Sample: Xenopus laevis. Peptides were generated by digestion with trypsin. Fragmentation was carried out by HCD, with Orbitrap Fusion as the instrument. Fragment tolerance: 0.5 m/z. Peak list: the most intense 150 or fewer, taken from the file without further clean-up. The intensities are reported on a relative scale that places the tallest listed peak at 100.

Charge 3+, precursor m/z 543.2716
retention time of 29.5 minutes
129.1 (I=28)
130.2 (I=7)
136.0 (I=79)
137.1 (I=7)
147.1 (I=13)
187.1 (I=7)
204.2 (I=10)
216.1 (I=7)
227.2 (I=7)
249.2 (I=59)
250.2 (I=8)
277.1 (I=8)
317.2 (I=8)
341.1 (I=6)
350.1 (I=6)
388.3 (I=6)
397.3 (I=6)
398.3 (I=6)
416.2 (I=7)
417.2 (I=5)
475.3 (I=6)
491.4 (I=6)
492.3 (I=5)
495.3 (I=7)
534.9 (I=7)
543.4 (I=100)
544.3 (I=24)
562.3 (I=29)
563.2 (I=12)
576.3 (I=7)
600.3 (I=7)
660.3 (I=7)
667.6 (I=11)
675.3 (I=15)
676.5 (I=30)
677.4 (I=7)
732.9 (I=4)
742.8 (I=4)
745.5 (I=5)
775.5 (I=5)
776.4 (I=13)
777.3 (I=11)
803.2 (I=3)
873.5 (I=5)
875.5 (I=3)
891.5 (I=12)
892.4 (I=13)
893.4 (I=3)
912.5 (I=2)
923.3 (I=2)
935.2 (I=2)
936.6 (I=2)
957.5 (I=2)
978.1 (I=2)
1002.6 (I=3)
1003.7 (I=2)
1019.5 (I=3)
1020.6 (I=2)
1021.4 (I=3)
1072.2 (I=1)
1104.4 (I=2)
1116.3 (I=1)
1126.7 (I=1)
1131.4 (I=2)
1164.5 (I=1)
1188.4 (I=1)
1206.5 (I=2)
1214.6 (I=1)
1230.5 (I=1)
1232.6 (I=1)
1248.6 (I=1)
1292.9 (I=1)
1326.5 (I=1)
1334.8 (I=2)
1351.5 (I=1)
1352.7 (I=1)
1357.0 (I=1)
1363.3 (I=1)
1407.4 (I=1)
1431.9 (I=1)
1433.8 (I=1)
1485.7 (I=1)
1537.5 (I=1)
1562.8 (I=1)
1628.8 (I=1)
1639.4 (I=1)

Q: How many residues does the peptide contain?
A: 14 residues in total.

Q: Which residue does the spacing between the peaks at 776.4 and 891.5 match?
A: gap=115.1; residue=aspartate (D); residue mass=115.0

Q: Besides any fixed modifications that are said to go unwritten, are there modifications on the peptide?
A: No modifications to list.

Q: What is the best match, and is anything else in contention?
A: YICDNQDTISSKLK (confident, 99%)

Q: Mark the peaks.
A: y1-H2O at 129.1 | imm Y at 136.0 | y1 at 147.1 | a2 at 249.2 | b2 at 277.1 | y3 at 388.3 | y4 at 475.3 | b4 at 495.3 | y5 at 562.3 | y5 iso1 at 563.2 | y12-H2O^2 or y12-NH3^2 at 667.6 | y6 at 675.3 | y12^2 at 676.5 | y7 at 776.4 | y8-H2O at 873.5 | y8 at 891.5 | y9-NH3 at 1002.6 | y9-NH3 iso1 at 1003.7 | y9 at 1019.5 | y9 iso1 at 1020.6 | y11 at 1248.6